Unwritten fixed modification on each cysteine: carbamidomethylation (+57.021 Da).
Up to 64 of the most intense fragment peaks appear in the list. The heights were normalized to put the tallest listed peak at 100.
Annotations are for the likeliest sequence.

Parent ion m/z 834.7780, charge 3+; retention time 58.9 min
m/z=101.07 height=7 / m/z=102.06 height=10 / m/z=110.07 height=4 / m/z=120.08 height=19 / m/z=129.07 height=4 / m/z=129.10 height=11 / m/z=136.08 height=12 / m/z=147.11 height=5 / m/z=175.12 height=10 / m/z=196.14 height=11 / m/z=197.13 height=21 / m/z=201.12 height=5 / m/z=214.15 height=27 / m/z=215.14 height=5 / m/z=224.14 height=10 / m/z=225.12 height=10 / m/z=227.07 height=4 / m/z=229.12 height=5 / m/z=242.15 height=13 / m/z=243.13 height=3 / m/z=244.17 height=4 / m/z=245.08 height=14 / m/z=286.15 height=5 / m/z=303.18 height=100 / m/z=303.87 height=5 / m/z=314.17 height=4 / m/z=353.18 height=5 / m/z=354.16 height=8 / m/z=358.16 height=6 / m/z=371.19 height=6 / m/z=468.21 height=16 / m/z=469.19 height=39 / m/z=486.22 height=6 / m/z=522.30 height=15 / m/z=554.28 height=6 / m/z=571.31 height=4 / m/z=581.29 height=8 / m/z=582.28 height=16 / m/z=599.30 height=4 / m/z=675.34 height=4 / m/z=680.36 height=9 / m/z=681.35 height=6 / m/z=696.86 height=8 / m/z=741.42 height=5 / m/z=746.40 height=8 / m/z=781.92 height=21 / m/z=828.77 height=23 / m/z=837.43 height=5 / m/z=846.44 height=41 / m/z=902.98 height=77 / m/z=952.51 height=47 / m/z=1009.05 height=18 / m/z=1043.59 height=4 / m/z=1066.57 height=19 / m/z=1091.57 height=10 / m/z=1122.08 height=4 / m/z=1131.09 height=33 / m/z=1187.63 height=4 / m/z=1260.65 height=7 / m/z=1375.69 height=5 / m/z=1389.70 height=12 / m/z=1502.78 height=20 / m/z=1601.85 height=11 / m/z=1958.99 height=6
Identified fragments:
175.12 → y1 +R
303.18 → y2 +Q
675.34 → y6
1043.59 → y9 +VLR
522.30 → y9 2+
696.86 → y12 2+ +YAD
746.40 → y13 2+ +V
781.92 → y14 2+ +A
846.44 → y15 2+ +E
902.98 → y16 2+ +I
952.51 → y17 2+ +V
1009.05 → y18 2+ +L
1066.57 → y19 2+ +D
1131.09 → y20 2+ +E
1187.63 → y21 2+ +L
242.15 → b2 +QL
371.19 → b3 +E
486.22 → b4 +D
599.30 → b5 +L
286.15 → y2-NH3
571.31 → y10-NH3 2+
1375.69 → y12-NH3
837.43 → y15-H2O 2+
1122.08 → y20-H2O 2+
224.14 → b2-H2O
225.12 → b2-NH3
353.18 → b3-H2O
354.16 → b3-NH3
468.21 → b4-H2O
469.19 → b4-NH3
581.29 → b5-H2O
582.28 → b5-NH3
680.36 → b6-H2O
681.35 → b6-NH3
1091.57 → b20-H2O 2+
101.07 → a1
214.15 → a2
828.77 → prec-H2O 3+
201.12 → internal-SL
215.14 → internal-LE-CO
227.07 → internal-ED-H2O
229.12 → internal-DL
243.13 → internal-LE
245.08 → internal-ED
314.17 → internal-IEA
358.16 → internal-LED
102.06 → immonium E
136.08 → immonium Y
ID: QLEDLVIEAVYADVLRGSLDQR (confidence 0.99)
Theoretical neutral mass: 2501.3126 Da; Precursor mass error: -0.2 ppm; Intensity explained: 83%; Bonds covered: 14 of 21; Protein: COP9 signalosome complex subunit 7a (COPS7A, Q9UBW8); Species: Homo sapiens; Stretches of unproven order: Y11-D13, V14-R16, G17-D20

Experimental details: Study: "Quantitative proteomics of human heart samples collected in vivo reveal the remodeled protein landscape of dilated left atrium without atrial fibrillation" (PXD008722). Species sampled: Homo sapiens. Sample conditions: material: right atrium biopsy; clinical group: mitral valve regurgitation; fraction: 4. Proteins were proteolysed with trypsin. Instrument: Q Exactive, HCD.